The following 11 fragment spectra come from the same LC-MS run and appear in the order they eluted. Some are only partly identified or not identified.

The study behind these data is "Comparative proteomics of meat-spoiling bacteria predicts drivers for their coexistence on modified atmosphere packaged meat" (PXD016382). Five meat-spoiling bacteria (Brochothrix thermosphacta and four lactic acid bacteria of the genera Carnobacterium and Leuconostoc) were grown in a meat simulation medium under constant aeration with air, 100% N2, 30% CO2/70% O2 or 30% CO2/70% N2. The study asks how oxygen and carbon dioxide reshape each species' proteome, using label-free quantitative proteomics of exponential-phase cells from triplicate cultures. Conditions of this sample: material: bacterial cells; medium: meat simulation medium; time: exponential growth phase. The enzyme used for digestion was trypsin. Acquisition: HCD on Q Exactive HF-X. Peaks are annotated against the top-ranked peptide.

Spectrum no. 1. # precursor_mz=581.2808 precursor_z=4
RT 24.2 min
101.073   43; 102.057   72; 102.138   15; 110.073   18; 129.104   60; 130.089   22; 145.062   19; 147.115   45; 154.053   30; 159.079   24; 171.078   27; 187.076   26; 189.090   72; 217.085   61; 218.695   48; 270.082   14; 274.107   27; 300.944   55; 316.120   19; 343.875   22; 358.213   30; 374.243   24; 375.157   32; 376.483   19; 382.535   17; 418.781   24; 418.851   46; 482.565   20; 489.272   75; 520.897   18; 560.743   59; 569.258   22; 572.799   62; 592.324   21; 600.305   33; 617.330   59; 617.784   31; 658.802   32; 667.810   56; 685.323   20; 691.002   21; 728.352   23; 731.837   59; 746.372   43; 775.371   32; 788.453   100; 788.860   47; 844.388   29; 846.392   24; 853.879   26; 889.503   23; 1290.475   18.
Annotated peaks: 147.115 [y1 +K], 374.243 [y3 +NI], 489.272 [y4 +D], 617.330 [y5 +Q], 746.372 [y6 +E], 217.085 [b2 +SE], 560.743 [b9(2+)], 667.810 [b11(2+) +LT], 731.837 [b12(2+) +Q], 788.860 [b13(2+) +N], 569.258 [b14(3+) +E], 129.104 [y1-H2O], 130.089 [y1-NH3], 600.305 [y5-NH3], 658.802 [b11-H2O(2+)], 189.090 [a2], 101.073 [Q immonium], 102.057 [E immonium], 110.073 [H immonium]
Suggested sequence: SEENKEHEHLTQNEQDNIK, very strong, 99%

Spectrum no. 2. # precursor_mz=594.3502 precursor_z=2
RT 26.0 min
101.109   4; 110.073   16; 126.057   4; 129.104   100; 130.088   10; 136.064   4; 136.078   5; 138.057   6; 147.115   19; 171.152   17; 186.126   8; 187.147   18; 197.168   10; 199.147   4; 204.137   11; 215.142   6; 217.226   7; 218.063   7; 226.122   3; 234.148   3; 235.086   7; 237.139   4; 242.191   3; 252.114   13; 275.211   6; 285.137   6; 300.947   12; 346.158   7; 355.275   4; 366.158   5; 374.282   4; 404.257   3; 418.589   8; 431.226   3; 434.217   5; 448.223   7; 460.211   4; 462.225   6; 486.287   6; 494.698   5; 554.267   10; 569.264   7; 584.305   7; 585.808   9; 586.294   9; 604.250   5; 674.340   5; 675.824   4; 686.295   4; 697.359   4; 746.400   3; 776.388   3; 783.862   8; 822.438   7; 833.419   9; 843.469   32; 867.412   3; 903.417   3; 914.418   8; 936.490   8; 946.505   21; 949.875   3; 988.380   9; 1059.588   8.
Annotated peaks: 147.115 [y1 +K], 204.137 [y2 +G], 404.257 [y4 +SI], 746.400 [y7 +NNN], 833.419 [y8 +S], 946.505 [y9 +I], 1059.588 [y10 +I], 242.191 [b2 +KI], 355.275 [b3 +I], 129.104 [y1-H2O], 130.088 [y1-NH3], 186.126 [y2-H2O], 101.109 [a1]
Suggested sequence: KIISNNNSIGK, strong, 95%

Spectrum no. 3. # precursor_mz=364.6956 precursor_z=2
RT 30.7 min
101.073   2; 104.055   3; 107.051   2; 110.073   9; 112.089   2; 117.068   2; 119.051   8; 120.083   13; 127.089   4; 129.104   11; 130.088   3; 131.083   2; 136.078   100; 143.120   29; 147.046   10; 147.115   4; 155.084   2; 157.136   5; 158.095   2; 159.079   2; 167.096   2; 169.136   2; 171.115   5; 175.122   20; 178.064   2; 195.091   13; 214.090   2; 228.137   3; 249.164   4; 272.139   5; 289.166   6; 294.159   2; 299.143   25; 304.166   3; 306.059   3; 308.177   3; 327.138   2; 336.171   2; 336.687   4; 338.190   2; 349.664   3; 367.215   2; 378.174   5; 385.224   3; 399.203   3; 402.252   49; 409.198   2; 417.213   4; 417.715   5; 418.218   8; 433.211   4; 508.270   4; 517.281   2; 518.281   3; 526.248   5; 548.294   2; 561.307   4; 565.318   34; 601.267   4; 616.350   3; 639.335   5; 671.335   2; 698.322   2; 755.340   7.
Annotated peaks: none
Suggested sequence: unassigned

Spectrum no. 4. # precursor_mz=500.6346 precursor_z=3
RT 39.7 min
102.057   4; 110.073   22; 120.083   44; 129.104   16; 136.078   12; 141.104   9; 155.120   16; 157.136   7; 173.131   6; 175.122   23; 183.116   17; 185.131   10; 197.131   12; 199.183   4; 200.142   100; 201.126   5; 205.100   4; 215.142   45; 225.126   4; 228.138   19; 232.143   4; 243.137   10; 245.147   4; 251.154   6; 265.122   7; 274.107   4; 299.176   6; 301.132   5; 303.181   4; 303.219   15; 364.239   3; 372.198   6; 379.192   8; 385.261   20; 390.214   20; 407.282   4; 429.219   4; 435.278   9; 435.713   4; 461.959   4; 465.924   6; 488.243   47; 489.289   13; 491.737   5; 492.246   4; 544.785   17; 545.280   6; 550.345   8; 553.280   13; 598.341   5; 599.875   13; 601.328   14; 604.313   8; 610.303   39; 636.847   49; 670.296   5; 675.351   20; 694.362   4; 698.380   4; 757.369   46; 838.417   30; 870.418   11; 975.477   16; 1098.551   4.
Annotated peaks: none
Suggested sequence: no peptide assigned

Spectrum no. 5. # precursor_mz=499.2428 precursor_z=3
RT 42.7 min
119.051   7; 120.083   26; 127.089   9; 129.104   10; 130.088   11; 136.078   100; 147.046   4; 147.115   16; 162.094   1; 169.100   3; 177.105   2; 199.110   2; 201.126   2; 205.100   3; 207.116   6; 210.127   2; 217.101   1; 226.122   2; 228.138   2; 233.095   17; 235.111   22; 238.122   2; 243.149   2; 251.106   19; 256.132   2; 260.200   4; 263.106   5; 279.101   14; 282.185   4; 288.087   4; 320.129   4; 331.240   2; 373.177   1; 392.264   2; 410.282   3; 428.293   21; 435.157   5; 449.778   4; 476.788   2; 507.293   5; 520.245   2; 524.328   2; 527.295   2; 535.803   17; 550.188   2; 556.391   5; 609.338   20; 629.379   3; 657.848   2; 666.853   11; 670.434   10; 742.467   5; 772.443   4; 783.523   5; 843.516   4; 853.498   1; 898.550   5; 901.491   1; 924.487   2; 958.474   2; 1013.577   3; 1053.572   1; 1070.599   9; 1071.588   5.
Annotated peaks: none
Suggested sequence: none found

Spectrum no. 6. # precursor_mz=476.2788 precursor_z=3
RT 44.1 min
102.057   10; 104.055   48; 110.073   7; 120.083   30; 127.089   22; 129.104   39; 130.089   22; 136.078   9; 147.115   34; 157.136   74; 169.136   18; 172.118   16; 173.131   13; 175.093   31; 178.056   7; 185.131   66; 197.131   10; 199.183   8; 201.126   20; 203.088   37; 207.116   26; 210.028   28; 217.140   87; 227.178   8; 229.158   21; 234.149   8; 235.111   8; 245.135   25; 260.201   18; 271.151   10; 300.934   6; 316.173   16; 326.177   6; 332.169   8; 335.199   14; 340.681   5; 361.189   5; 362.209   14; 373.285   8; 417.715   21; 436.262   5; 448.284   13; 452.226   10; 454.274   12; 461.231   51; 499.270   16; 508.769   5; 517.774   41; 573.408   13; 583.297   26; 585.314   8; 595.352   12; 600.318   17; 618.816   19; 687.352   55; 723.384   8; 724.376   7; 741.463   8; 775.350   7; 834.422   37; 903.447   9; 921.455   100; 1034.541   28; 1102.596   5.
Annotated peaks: 147.115 [y1 +K], 260.201 [y2 +I], 373.285 [y3 +L], 185.131 [b2 +AI], 129.104 [y1-H2O], 130.089 [y1-NH3], 157.136 [a2], 102.057 [E immonium], 110.073 [H immonium], 120.083 [F immonium]
Suggested sequence: AIEFHEDVLLIK, weak, 60%

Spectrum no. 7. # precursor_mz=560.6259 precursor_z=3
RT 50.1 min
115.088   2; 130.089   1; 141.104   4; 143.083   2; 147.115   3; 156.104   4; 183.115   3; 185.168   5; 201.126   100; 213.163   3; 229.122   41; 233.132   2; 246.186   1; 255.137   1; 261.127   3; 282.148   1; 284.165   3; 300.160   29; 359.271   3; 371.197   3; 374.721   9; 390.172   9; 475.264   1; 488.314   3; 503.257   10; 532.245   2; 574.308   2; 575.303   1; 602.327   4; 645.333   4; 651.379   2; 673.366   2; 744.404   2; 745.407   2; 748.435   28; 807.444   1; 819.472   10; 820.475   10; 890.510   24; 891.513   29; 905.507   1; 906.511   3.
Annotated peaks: none
Suggested sequence: no confident match

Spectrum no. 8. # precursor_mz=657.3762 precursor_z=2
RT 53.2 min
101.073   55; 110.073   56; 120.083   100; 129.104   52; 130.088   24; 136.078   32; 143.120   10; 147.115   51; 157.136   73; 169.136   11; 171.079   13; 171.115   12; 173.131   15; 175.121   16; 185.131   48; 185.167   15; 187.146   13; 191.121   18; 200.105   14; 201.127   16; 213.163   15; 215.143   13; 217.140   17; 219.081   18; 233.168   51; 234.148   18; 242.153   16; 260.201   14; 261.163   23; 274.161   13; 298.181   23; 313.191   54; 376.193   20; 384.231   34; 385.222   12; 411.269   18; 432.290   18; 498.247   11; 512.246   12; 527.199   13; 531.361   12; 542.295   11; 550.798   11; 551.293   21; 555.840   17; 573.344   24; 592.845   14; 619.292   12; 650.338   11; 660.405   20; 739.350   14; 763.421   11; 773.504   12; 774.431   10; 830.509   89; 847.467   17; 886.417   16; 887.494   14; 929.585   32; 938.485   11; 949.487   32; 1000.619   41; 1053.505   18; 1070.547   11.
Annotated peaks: none
Suggested sequence: none found

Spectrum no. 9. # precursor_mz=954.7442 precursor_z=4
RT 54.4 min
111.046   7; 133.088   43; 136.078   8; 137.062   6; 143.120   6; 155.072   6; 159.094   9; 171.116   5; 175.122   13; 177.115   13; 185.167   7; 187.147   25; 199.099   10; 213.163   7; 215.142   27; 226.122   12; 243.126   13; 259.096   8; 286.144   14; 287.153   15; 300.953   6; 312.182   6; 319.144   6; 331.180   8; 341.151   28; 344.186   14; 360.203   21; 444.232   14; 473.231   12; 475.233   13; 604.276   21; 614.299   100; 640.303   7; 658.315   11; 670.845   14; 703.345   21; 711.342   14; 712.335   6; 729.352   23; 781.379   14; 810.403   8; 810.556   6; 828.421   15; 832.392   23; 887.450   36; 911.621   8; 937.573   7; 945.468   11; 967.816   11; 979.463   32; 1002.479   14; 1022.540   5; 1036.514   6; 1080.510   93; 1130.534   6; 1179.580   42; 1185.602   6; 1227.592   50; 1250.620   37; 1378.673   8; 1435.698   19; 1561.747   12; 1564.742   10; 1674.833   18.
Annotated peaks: none
Suggested sequence: not identified

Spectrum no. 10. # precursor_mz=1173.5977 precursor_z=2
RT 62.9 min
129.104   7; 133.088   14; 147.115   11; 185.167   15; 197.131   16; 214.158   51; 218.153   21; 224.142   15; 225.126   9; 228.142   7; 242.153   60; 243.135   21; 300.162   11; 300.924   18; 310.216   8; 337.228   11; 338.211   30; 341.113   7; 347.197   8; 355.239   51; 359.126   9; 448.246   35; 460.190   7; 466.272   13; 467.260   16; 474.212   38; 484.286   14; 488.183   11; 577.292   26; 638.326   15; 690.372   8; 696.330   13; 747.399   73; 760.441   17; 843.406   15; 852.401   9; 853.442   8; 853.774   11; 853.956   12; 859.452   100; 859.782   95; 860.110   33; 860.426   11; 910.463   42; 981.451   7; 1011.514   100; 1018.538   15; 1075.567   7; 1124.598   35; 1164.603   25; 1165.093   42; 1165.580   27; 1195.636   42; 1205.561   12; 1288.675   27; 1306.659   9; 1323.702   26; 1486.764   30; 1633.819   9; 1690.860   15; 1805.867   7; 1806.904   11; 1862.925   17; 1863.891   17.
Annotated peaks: none
Suggested sequence: unknown

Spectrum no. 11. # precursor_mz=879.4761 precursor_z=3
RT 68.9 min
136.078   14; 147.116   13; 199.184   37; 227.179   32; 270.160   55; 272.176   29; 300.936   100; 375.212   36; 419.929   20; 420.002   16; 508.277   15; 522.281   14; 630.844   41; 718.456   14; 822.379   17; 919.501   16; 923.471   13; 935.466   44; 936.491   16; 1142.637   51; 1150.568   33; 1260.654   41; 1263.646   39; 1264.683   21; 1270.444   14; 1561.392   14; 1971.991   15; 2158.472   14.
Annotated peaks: 147.116 [y1 +K], 375.212 [y3 +PM], 522.281 [y4 +F], 822.379 [y7 +NAD], 935.466 [y8 +I], 1150.568 [y10 +SQ], 1263.646 [y11 +L], 227.179 [b2 +II], 919.501 [b8], 1260.654 [b11 +VNQ], 630.844 [b11(2+)], 199.184 [a2]
Suggested sequence: IILDPHTEVNQILSQINADFPMK, strong, 90%